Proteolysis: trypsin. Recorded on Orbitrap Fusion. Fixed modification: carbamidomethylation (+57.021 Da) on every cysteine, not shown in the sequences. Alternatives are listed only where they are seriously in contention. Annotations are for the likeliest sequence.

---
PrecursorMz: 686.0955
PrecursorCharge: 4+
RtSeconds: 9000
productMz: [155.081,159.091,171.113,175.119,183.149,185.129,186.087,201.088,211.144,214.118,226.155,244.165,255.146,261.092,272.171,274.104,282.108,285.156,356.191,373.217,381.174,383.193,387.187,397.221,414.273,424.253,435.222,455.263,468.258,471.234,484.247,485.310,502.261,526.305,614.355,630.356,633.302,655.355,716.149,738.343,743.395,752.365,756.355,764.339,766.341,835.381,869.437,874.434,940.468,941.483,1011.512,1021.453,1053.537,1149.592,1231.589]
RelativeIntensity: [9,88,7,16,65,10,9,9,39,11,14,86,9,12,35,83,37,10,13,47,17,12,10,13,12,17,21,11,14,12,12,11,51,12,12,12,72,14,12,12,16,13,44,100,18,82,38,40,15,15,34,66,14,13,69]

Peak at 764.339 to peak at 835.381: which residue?
It works out to 71.042, which fits alanine (A) (residue mass 71.037).

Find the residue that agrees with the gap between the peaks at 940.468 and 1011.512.
Observed difference: 71.044. Matching residue: alanine (A). Residue mass: 71.037.

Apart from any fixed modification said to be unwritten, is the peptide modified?
No modification to report.

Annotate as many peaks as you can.
764.339 [y6], 159.091 [immonium W], 274.104 [internal TGD], 835.381 [y7], 633.302 [y5], 1231.589 [y10], 1021.453 [y8], 183.149 [internal LP-CO], 502.261 [y4], 373.217 [y3], 756.355 [b9], 211.144 [internal LP], 869.437 [b10], 272.171 [y2], 1011.512 [b12], 175.119 [y1], 940.468 [b11], 468.258 [internal PIWA], 397.221 [internal PIW], 356.191 [b5], 738.343 [b9-H2O], 484.247 [y4-H2O], 261.092 [internal ME], 383.193 [internal GDLP], 214.118 [b3], 387.187 [internal ITGD], 285.156 [b4], 185.129 [internal AL], 186.087 [internal GGA], 255.146 [y2-NH3]

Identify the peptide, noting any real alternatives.
1) VGGAADVDALAAITGDLPIWAMMETPR, probability 0.99

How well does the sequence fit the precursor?
We calculate m/z 686.0964, so the error is -1.3 ppm.

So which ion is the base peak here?
m/z 764.339 corresponds to y6, i.e. the last 6 residues (MMETPR), charge 1+.

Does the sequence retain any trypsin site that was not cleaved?
Zero missed sites.